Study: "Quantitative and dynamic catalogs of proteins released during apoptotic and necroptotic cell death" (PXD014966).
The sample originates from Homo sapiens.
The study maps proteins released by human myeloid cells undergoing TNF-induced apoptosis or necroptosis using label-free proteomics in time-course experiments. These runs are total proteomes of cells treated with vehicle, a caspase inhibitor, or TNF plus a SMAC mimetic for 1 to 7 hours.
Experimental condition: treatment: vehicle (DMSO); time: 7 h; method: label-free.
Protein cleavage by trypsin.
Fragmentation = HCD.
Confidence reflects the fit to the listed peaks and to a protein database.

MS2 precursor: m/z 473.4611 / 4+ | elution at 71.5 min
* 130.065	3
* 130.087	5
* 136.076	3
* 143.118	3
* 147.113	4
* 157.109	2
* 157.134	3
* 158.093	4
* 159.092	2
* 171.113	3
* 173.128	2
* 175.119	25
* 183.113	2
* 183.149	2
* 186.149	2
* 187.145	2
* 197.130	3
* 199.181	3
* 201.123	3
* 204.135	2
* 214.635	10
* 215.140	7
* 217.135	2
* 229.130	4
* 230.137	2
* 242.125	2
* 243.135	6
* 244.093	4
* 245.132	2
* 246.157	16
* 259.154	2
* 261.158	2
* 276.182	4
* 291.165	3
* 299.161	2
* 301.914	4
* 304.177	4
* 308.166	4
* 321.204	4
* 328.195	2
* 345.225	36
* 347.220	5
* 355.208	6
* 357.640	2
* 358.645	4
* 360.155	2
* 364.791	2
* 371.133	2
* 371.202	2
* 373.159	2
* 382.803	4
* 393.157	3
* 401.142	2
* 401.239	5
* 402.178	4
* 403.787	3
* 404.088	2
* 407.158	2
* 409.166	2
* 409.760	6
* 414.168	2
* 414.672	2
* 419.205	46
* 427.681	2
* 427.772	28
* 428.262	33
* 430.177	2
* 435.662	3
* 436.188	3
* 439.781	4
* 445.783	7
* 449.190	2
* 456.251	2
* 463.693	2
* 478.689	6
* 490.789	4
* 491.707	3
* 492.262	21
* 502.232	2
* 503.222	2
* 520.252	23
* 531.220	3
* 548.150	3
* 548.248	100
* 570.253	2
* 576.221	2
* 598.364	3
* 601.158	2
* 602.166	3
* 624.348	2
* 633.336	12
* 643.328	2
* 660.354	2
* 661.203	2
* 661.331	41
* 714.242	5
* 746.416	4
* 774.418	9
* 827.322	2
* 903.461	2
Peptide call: RFDEILEASDGIM(ox)VAR plus an iron(III) ion in place of three protons (+52.911 Da), site not determined - very likely
From protein: Pyruvate kinase PKM (PKM, P14618)
Taxon: Homo sapiens
Ion assignments: 175.12 = y1 | 246.16 = y2 | 345.23 = y3 | 492.26 = y4 | 304.18 = b2 | 419.21 = b3 | 601.16 = b4 | 714.24 = b5 | 827.32 = b6 | 414.17 = b6 2+ | 478.69 = b7 2+ | 157.11 = y1-H2O | 158.09 = y1-NH3 | 229.13 = y2-NH3 | 328.20 = y3-NH3 | 428.26 = y4-CH4SO | 598.36 = y6-CH4SO | 402.18 = b3-NH3 | 276.18 = a2